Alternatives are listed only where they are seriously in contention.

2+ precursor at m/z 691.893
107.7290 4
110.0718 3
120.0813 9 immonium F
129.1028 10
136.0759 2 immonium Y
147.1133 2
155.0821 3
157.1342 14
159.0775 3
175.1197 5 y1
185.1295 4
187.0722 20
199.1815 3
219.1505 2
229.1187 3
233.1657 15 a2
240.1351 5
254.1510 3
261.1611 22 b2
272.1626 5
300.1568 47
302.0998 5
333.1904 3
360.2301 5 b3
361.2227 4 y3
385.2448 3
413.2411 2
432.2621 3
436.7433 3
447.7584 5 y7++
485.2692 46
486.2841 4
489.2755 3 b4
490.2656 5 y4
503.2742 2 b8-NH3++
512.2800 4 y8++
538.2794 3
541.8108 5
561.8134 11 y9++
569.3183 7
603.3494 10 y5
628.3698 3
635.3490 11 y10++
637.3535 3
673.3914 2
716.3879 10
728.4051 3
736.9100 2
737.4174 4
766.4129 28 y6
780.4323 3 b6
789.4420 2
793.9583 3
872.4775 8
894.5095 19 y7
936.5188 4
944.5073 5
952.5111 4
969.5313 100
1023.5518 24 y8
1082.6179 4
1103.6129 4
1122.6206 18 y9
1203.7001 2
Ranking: {"LFVEKYLESVR": "high, 99%"}
Mods: none
Molecular formula: C65H103N15O18
Calculated monoisotopic mass: 1381.7606 Da
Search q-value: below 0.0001
Organism: Nitratidesulfovibrio vulgaris
Precursor neutral mass: 1381.771 Da

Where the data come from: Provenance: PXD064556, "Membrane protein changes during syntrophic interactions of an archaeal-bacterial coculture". Species in the dataset: Nitratidesulfovibrio vulgaris str. Hildenborough and Methanococcus maripaludis S2. Sample details: material: whole cells; medium: CCMA medium, anaerobic, 37 °C; time: stationary phase. The proteins were cleaved with trypsin. Spectra were recorded on Orbitrap Exploris 480 using HCD fragmentation.